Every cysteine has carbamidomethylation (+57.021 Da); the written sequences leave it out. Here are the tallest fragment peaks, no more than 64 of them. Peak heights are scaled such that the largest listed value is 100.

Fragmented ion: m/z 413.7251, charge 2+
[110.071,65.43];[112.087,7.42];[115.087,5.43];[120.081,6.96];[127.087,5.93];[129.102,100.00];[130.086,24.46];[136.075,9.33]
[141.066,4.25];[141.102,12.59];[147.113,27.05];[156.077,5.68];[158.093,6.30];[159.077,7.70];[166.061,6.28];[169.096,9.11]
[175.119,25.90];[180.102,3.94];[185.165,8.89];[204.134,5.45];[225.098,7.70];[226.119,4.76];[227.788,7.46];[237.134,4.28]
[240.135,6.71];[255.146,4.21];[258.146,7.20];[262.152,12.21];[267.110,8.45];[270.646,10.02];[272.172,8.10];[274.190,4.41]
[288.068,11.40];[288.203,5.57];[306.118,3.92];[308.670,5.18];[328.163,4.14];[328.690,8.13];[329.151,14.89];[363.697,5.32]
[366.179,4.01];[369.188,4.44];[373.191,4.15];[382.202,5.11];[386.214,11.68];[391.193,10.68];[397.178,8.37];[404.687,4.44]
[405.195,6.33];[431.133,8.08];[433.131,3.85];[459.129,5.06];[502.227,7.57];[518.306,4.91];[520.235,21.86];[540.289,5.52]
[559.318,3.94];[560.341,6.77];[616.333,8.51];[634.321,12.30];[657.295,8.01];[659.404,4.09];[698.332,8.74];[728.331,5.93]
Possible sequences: no peptide assigned

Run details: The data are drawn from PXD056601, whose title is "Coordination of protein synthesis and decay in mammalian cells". The material is from Mus musculus. The sample was digested using trypsin. Instrument = Orbitrap Exploris 480; fragmentation = HCD.